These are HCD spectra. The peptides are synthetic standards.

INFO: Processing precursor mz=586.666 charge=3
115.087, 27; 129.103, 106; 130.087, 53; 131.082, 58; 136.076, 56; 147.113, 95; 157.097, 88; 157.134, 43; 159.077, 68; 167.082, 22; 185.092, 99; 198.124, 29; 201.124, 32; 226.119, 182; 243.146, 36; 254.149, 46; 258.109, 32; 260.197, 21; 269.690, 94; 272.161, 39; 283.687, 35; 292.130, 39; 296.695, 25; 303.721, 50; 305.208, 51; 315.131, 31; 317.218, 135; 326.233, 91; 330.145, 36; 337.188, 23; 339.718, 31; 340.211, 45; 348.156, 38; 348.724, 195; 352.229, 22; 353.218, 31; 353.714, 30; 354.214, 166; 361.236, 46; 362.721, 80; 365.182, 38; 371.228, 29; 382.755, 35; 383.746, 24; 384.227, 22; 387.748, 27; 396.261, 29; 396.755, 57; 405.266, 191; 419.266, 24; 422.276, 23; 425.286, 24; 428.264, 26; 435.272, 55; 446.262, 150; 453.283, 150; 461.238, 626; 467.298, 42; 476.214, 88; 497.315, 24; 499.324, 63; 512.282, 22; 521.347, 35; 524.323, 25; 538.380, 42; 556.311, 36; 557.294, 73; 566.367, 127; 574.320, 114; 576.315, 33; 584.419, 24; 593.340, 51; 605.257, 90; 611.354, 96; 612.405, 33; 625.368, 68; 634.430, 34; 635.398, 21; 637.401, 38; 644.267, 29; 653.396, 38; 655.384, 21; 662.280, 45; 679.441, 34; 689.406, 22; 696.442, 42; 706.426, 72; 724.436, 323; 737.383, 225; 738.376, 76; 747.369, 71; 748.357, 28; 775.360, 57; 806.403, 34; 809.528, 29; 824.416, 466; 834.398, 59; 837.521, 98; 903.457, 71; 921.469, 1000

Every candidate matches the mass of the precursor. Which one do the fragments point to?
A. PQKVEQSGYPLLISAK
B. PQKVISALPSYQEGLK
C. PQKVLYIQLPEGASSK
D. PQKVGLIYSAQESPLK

Best fit: B
Matches (b and y ions) = 4 for A, 19 for B, 7 for C and 6 for D.

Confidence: firm, 99%
Marked peaks:
  147.113 y1
  260.197 y2
  317.218 y3
  446.262 y4
  574.320 y5
  737.383 y6
  824.416 y7
  921.469 y8
  461.238 y8(2+)
  226.119 b2
  354.214 b3
  453.283 b4
  566.367 b5
  283.687 b5(2+)
  653.396 b6
  724.436 b7
  362.721 b7(2+)
  837.521 b8
  419.266 b8(2+)
  129.103 y1-H2O
  130.087 y1-NH3
  556.311 y5-H2O
  557.294 y5-NH3
  806.403 y7-H2O
  903.457 y8-H2O
  337.188 b3-NH3
  435.272 b4-H2O
  706.426 b7-H2O
  353.714 b7-H2O(2+)
  198.124 a2
  425.286 a4
  696.442 a7
  809.528 a8
  131.082 internal-SA-CO
  157.097 internal-PS-CO
  159.077 internal-SA
  167.082 internal-PS-H2O
  185.092 internal-PS
  201.124 internal-IS
  254.149 internal-ISA-H2O
  258.109 internal-QE
  272.161 internal-ISA
  292.130 internal-YQ
  315.131 internal-QEG
  330.145 internal-PSY-H2O
  348.156 internal-PSY
  371.228 internal-VISA
  476.214 internal-PSYQ
  605.257 internal-PSYQE
  662.280 internal-PSYQEG
  136.076 imm Y